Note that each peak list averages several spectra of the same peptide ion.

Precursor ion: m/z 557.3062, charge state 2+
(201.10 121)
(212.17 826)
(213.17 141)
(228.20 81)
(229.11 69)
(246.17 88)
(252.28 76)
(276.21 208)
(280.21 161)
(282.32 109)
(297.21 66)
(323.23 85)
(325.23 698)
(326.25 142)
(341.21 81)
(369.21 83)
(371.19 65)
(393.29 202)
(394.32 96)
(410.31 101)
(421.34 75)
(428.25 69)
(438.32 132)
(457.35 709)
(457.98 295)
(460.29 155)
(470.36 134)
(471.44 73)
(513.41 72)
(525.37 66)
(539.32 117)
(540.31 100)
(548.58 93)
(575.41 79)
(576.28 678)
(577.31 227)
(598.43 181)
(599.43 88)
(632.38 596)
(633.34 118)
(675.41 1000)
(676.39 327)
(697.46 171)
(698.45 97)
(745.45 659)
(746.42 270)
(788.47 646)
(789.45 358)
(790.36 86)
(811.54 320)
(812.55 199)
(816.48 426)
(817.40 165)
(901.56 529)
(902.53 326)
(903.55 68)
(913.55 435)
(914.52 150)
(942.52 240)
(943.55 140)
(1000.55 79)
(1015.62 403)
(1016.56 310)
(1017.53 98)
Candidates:
- LSPALGDVWR (99%)
Bond coverage: 7 of 9 | Protein match: Intermembrane phospholipid transporter YhdP (yhdP, P46474) | Position in protein: 359-368 | Organism: Escherichia coli | Order not shown by the fragments: V8-R10
What each peak is: y8^2 = 457.35; y6 = 745.45; y5 = 632.38; y8 = 913.55; y7 = 816.48; y6 13C = 746.42; y7 13C = 817.40; b3-H2O = 280.21; y3 = 460.29; y8 13C = 914.52; b2 = 201.10; y5 13C = 633.34; b6 = 539.32; parent-H2O^2 = 548.58; b4 = 369.21; a4 = 341.21; y4 = 575.41; y9 = 1000.55

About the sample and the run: The biological material was derived from Escherichia coli. Fragmented by HCD. Fragment m/z values are accurate only to about 0.5.